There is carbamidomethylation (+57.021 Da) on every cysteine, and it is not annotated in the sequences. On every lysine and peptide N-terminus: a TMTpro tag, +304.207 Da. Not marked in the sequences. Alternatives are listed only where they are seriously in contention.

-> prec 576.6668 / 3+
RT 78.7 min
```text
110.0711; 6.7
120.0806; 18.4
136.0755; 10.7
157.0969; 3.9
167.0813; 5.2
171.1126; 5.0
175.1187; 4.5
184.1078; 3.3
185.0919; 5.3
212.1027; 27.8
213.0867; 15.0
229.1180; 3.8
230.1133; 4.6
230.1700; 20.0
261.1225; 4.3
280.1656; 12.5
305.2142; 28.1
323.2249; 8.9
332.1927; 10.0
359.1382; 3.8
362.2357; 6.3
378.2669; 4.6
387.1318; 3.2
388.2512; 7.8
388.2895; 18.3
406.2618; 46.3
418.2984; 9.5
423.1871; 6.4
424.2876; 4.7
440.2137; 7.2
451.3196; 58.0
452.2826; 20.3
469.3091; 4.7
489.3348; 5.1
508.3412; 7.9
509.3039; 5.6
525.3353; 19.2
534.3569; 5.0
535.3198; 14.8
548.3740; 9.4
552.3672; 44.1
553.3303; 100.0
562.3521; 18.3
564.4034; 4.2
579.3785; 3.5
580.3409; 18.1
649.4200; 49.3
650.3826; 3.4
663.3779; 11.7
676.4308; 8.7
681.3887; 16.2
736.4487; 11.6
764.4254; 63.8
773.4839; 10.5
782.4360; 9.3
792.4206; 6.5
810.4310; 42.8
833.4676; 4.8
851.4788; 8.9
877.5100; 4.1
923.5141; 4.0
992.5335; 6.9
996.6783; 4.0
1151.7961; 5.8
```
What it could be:
  TFPNIDSPTK | near certain, 99%
Modified residues: only the fixed ones
Formula: C66[13C]14H128N14[15N]4O23
Calculated mass: 1726.9751 Da
Intensity explained: 59%
Cleavages seen: 9 of 9
Measured neutral mass: 1726.979 Da
Stretches of unproven order: none
Fragment matches: 120.0806: imm(F); 157.0969: internal SP-CO; 167.0813: internal SP-H2O; 184.1078: internal PN-CO; 185.0919: internal SP; 212.1027: internal PN; 229.1180: internal ID; 305.2142: whole tag; 378.2669: a1; 406.2618: b1; 440.2137: internal PNID; 451.3196: y1; 525.3353: a2; 534.3569: y2-H2O; 535.3198: b2-H2O; 552.3672: y2; 553.3303: b2; 649.4200: y3; 650.3826: b3; 736.4487: y4; 764.4254: b4; 833.4676: y5-H2O; 851.4788: y5; 877.5100: b5; 992.5335: b6

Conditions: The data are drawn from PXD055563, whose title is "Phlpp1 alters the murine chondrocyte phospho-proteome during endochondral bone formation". The sample is from Mus musculus. The enzyme used for digestion was trypsin. Which instrument? Orbitrap Fusion Lumos.